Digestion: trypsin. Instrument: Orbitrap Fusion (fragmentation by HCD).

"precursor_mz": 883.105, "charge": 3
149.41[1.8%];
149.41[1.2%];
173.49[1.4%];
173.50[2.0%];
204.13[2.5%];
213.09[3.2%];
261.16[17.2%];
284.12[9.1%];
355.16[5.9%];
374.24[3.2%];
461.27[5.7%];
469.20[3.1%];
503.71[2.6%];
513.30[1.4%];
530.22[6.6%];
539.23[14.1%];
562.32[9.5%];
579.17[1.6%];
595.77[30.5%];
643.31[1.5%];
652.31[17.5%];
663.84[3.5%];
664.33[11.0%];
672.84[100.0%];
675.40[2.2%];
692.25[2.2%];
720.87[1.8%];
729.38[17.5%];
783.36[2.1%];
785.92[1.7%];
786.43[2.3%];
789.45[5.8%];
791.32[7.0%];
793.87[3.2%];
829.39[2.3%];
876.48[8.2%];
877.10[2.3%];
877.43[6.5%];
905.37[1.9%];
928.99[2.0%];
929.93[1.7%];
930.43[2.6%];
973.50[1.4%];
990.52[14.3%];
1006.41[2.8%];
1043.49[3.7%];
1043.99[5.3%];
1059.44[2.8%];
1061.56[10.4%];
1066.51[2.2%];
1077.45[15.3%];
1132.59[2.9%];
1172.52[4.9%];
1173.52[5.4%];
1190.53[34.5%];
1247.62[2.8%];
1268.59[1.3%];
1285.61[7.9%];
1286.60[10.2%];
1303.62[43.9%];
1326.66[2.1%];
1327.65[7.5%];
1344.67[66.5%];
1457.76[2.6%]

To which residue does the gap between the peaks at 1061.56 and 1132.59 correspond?
The interval measures 71.03 and matches alanine (A), residue mass 71.04.

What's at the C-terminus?
K, that is, lysine.

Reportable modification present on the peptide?
Yes. To report: deamidation on N1 and oxidation on M6.

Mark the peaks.
204.13 [y2+] | 213.09 [internal PD] | 261.16 [y3+] | 284.12 [internal PDA] | 355.16 [internal PDAA] | 374.24 [y4+] | 461.27 [y5+] | 469.20 [internal PDAAN] | 562.32 [y6+] | 579.17 [b6+] | 663.84 [y14-H2O++] | 664.33 [y14-NH3++] | 672.84 [y14++] | 675.40 [y7+] | 692.25 [b7+] | 720.87 [y15-NH3++] | 729.38 [y15++] | 785.92 [y16++] | 786.43 [y16++ 13C] | 789.45 [y8+] | 791.32 [b8+] | 876.48 [y9+] | 877.10 [p-H2O+++] | 877.43 [p-NH3+++] | 905.37 [b9+] | 928.99 [y19++] | 973.50 [y10-NH3+] | 990.52 [y10+] | 1006.41 [b10+] | 1059.44 [b11-H2O+] | 1061.56 [y11+] | 1077.45 [b11+] | 1132.59 [y12+] | 1172.52 [b12-H2O+] | 1173.52 [b12-H2O+ 13C] | 1190.53 [b12+] | 1247.62 [y13+] | 1285.61 [b13-H2O+] | 1286.60 [b13-H2O+ 13C] | 1303.62 [b13+] | 1326.66 [y14-H2O+] | 1327.65 [y14-NH3+] | 1344.67 [y14+] | 1457.76 [y15+]

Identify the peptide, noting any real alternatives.
N[Deamidated]GDSGM[Oxidation]LVNTALLPDAANSNITSIGGK
Certainty: 95%
Lower-ranked matches: none close

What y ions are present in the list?
y2, y3, y4, y5, y6, y7, y8, y9, y10, y11, y12, y13, y14, y15, y16 and y19.